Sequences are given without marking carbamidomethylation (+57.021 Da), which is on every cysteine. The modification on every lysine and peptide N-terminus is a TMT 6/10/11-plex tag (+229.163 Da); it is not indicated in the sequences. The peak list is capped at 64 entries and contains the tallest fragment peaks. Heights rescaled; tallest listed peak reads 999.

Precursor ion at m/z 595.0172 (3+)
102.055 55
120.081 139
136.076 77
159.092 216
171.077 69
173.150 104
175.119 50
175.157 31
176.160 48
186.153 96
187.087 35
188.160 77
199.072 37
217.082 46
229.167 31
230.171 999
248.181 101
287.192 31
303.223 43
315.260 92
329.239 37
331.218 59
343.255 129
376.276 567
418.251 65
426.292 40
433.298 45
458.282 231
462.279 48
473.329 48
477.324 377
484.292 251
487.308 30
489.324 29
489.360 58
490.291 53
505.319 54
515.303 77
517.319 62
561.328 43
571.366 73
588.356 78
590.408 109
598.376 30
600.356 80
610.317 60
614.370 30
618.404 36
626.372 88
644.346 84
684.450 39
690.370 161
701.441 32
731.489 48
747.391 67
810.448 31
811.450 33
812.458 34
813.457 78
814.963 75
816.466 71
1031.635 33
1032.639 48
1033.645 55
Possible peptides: no reliable match

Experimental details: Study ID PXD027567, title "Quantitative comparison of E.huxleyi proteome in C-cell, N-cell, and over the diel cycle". Material from Emiliania huxleyi was analysed. The proteins were cleaved with trypsin. Fragmentation: HCD; instrument: Q Exactive HF.